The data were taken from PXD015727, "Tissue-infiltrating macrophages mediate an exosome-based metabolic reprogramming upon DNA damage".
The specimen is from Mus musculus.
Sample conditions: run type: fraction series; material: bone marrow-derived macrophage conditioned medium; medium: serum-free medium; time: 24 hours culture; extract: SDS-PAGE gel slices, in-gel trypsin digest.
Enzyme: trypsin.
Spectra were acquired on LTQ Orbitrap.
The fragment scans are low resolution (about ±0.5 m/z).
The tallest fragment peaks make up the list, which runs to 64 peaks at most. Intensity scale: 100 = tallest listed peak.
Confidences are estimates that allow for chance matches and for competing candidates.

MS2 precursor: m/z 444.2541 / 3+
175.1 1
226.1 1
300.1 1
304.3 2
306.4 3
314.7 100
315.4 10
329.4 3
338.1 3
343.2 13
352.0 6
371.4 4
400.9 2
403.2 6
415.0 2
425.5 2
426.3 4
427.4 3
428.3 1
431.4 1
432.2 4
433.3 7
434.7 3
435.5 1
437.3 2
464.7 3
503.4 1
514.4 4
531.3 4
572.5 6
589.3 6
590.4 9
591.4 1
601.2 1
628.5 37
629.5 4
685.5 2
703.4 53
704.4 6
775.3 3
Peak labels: 304.3 (y2 +ER) | 403.2 (y3 +V) | 531.3 (y4 +Q) | 628.5 (y5 +P) | 314.7 (y5++) | 371.4 (y6++ +L) | 432.2 (b3 +[+57.0215]-KVF) | 590.4 (b5 +AS) | 703.4 (b6 +L) | 464.7 (b8++ +PQ) | 685.5 (b6-H2O) | 343.2 (b6-H2O++) | 591.4 (b5 13C) | 629.5 (y5 13C) | 704.4 (b6 13C)
Leading candidate: [+57.0215]-KVFASLPQVER - possible, 60%